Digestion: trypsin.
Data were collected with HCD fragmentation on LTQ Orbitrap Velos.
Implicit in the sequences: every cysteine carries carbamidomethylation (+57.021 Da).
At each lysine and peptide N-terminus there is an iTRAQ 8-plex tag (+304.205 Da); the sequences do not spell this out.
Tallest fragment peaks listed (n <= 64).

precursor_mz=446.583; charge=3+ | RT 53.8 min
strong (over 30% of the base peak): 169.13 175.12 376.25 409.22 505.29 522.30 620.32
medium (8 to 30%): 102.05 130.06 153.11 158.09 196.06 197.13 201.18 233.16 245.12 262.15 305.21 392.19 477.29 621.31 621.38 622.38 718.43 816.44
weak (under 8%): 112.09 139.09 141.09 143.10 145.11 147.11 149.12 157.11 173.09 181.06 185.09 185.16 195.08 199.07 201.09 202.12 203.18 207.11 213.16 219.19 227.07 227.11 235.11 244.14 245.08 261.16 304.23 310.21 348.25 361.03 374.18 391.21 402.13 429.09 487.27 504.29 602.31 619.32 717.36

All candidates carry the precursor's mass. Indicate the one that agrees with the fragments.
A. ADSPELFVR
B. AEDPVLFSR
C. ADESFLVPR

AEDPVLFSR, candidate B.

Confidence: 0.99
Explained peaks: b3 at 620.32 | y4 at 522.30 | b1 at 376.25 | y1 at 175.12 | y3 at 409.22 | internal PV-CO at 169.13 | b2 at 505.29 | y2-NH3 at 245.12 | y5 at 621.38 | y1-NH3 at 158.09 | b3 isotope at 621.31 | b5 at 816.44 | internal LF-CO at 233.16 | internal PV at 197.13 | y2 at 262.15 | y6 at 718.43 | y3-NH3 at 392.19 | E immonium at 102.05 | a2 at 477.29 | y5 isotope at 622.38 | tag ion at 305.21 | internal ED-H2O at 227.07 | internal LF at 261.16 | b3-H2O at 602.31 | y4-H2O at 504.29 | internal FS at 235.11 | a1 at 348.25 | R-NH3 immonium at 112.09 | b4 at 717.36 | internal PVL at 310.21 | internal FS-CO at 207.11 | y3-H2O at 391.21 | internal VL-CO at 185.16 | y2-H2O at 244.14 | internal VL at 213.16 | internal ED at 245.08 | y1-H2O at 157.11